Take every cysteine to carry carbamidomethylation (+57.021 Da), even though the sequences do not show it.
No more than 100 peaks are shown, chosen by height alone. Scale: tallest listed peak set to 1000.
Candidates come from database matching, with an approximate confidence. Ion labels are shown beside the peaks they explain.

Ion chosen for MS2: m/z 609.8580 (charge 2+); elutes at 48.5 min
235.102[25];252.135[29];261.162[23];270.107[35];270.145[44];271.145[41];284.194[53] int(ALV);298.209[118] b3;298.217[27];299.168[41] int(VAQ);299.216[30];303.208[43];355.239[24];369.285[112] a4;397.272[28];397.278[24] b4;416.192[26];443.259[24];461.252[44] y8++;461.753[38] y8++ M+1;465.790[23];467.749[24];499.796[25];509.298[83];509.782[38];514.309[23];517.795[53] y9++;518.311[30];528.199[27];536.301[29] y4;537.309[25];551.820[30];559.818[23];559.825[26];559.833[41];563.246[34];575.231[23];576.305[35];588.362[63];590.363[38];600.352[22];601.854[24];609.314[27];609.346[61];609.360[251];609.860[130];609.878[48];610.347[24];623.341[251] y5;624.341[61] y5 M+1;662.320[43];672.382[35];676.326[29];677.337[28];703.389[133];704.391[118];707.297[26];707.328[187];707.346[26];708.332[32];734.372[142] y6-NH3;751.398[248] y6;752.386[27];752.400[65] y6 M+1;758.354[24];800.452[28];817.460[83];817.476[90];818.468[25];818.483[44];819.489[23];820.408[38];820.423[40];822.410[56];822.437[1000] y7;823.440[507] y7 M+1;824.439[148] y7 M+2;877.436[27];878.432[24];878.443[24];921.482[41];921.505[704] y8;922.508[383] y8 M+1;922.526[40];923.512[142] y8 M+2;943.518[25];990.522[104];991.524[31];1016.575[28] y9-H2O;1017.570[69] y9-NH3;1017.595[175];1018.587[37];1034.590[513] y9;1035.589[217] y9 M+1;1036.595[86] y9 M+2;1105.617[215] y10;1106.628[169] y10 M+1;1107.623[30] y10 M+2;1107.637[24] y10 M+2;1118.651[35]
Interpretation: IALVAQSFEIK
Confidence: 99%
PTMs: none | Molecular formula: C57H95N13O16 | Calculated monoisotopic mass: 1217.7020 Da | Matched intensity: 63% | Backbone bonds with an ion: 7 of 10 | Protein match: Thermosome subunit alpha (NEF87_004053, A0ABY6HW68) | Protein positions: 236-246 | Species: Candidatus Lokiarchaeum
Another precursor seems to contribute: EVLGIMNGVMR (2+, m/z 609.82): y6 707.328, y7 820.408, y8 877.436, y9 990.522

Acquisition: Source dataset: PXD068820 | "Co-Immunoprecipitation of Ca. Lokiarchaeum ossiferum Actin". The origin of the sample is Candidatus Lokiarchaeum ossiferum. Sample conditions: material: formaldehyde-crosslinked cell lysate; treatment: IgG beads (control); extract: immunoprecipitation, on-bead digest. The digestion used trypsin. The instrument was timsTOF HT.